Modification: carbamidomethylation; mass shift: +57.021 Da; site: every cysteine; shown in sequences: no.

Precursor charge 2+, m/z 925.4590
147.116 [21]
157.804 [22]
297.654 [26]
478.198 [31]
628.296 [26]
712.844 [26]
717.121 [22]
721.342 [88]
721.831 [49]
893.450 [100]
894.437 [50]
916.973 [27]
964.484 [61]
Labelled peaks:
628.296,b11(2+)
721.342,b13(2+)
893.450,b7
964.484,b8
Best match: RHYAHIDAPGHADYVK (90%)
Molecular formula: C83H120N26O23; Share of listed intensity explained: 50%; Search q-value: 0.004; Order not fixed by the main ion series: R1-D7, P9-H11, A12-D13, Y14-K16

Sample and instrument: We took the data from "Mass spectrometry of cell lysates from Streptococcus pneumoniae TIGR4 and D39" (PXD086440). Species listed for the study: Streptococcus pneumoniae TIGR4 and Streptococcus pneumoniae D39. Filtered lysates separated on Superdex 75 SEC; fractions 4-5 concentrated (10 kDa cutoff), run on 12% SDS-PAGE, Coomassie-stained bands excised and trypsin-digested; LC-MS/MS on Q Exactive HF. Conditions of this sample: strain: D39; genotype: wild type; material: cell lysate; extract: size-exclusion fractions 4-5, >10 kDa, SDS-PAGE band. For digestion, trypsin was used. These spectra were measured on Q Exactive HF.